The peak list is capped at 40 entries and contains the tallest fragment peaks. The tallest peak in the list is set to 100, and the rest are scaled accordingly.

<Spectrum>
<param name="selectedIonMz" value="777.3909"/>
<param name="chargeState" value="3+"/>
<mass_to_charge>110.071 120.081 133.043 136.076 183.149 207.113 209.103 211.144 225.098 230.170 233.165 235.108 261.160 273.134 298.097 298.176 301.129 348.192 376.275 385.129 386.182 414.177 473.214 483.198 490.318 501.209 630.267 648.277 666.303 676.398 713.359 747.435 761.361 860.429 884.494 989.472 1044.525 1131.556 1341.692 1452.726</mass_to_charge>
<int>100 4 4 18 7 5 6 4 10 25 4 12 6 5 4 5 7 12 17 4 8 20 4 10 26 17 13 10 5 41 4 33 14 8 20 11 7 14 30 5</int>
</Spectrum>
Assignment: [Acetyl]-AYHSFLVEPISC[Carbamidomethyl]HAWNK[TMT6plex], firm
Elemental formula: C105[13C]4H157N26[15N]O28S; Theoretical neutral mass: 2329.1517 Da; Share of listed intensity explained: 99%; Bonds covered: 13 of 16; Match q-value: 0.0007; From protein: Actin-related protein 2/3 complex subunit 1B (ARPC1B, O15143); Location: 2-18; Order taken from the database: A1-H3, P9-I10
Labelled peaks:
110.071: immonium H
120.081: immonium F
133.043: immonium C(cam)
136.076: immonium Y
183.149: int. PI-28
207.113: int. SF-28
209.103: int. HA
211.144: int. PI
225.098: int. HS
230.170: cleaved tag
233.165: int. FL-28
235.108: int. SF
261.160: int. FL
273.134: int. YH-28
298.097: int. C[Carbamidomethyl]H
298.176: int. PIS
301.129: int. YH
348.192: int. SFL
376.275: y1
385.129: int. SC[Carbamidomethyl]H
386.182: a3
414.177: b3
473.214: a4
483.198: b4-18
490.318: y2
501.209: b4
630.267: b5-18
648.277: b5
666.303: int. PISC[Carbamidomethyl]HA
676.398: y3
747.435: y4
761.361: b6
860.429: b7
884.494: y5
989.472: b8
1044.525: y6
1131.556: y7
1341.692: y9
1452.726: y10-18

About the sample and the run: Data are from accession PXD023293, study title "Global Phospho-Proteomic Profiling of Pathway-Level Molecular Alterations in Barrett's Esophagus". Derived from Homo sapiens. Experimental condition: material: esophageal biopsy; multiplexed: Barrett's esophagus, paired adjacent normal and non-Barrett's control biopsies. The protease here was trypsin. Instrument | Q Exactive HF-X. Where isotope peaks gave a fragment's charge, it was converted to its singly charged m/z.